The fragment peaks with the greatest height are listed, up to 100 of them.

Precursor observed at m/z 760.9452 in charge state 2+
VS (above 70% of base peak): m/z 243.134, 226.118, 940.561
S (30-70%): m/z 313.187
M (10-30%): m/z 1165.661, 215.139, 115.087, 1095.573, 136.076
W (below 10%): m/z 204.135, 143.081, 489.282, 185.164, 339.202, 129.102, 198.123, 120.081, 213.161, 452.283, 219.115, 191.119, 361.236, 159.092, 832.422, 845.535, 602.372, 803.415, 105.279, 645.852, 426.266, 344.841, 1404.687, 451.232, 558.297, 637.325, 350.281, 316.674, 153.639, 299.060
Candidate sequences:
1. LEIPQPQIIWVGK, 99%
Elemental formula: C73H117N17O18 | Precursor mass error: -0.3 ppm | Matched intensity: 63% | Cleavages seen: 5 of 12 | Protein: Translation initiation factor 2 subunit beta (eIF-2B, A0A060HU69) | Organism: Nitrososphaera viennensis | Order taken from the database: L1-E2, I3-Q5, P6-I8, W10-V11, G12-K13
Fragment assignments: 129.102 y1-H2O, 159.092 immonium W, 198.123 int. PQ-CO, 204.135 y2, 215.139 a2, 226.118 int. PQ, 243.134 b2, 339.202 int. IPQ, 451.232 int. PQPQ, 452.283 int. PQII, 489.282 y4, 602.372 y5, 940.561 y8

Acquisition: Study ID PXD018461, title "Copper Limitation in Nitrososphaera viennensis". Taxon: Nitrososphaera viennensis EN76. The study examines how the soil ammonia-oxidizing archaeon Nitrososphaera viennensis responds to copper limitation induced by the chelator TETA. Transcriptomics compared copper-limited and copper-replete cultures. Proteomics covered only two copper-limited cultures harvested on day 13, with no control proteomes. Sample conditions: strain: EN76; material: cells; treatment: copper limitation (TETA chelator); time: 13 days; extract: TRIzol protein extract. enzyme=trypsin. Run on Q Exactive Plus. Where isotope peaks gave a fragment's charge, it was converted to its singly charged m/z.